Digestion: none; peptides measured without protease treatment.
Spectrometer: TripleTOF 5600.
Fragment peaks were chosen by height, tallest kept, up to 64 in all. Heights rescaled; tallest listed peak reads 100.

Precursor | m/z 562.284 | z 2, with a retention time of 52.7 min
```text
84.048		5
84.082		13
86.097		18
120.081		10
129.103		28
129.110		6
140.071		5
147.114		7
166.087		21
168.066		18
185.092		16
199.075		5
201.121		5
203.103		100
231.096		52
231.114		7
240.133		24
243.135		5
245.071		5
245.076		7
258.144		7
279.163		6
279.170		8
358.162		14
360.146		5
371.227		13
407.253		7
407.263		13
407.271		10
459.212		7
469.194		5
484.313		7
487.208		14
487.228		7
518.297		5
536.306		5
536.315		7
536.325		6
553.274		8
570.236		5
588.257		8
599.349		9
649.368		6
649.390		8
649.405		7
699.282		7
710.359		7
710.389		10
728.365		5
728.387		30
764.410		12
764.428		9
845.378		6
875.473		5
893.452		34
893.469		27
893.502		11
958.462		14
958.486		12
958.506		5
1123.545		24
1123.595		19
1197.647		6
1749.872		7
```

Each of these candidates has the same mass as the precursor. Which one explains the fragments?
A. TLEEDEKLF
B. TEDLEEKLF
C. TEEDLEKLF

The answer is C, TEEDLEKLF. Per candidate, the matched b and y ions number 7 for A, 10 for B and 12 for C.

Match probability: 99%
Peak annotations: 166.09 -> y1 | 279.17 -> y2 | 407.26 -> y3 | 536.31 -> y4 | 649.39 -> y5 | 764.41 -> y6 | 893.47 -> y7 | 231.10 -> b2 | 360.15 -> b3 | 588.26 -> b5 | 845.38 -> b7 | 958.46 -> b8 | 518.30 -> y4-H2O | 570.24 -> b5-H2O | 699.28 -> b6-H2O | 203.10 -> a2 | 553.27 -> prec-H2O^2 | 1123.55 -> prec | 240.13 -> internal-EK-H2O | 243.14 -> internal-LE | 245.08 -> internal-ED | 258.14 -> internal-EK | 358.16 -> internal-EDL | 371.23 -> internal-LEK | 484.31 -> internal-LEKL | 84.08 -> imm K-NH3 | 86.10 -> imm L/I | 120.08 -> imm F